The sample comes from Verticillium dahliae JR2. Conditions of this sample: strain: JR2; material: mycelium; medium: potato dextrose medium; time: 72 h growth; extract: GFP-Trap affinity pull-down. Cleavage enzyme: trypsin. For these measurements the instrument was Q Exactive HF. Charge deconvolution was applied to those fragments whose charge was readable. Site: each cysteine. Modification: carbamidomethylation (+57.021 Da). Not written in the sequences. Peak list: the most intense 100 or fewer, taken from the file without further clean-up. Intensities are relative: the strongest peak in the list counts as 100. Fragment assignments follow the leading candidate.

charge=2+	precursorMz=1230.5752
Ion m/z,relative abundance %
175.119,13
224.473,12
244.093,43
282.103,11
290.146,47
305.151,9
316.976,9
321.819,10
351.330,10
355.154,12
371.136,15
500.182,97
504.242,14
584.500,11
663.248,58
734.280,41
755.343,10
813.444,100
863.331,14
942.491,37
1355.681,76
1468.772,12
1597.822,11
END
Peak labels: 175.119 = y1; 290.146 = y2; 504.242 = y4; 813.444 = y7; 942.491 = y8; 1355.681 = y11; 1468.772 = y12; 1597.822 = y13; 371.136 = b3; 500.182 = b4; 663.248 = b5; 734.280 = b6; 863.331 = b7
Likeliest peptide: CIN[Ammonia-loss]EYAEEIWNIEPLVVDDR (moderate, 75%); alternatively another sequence or form (very low, 25%)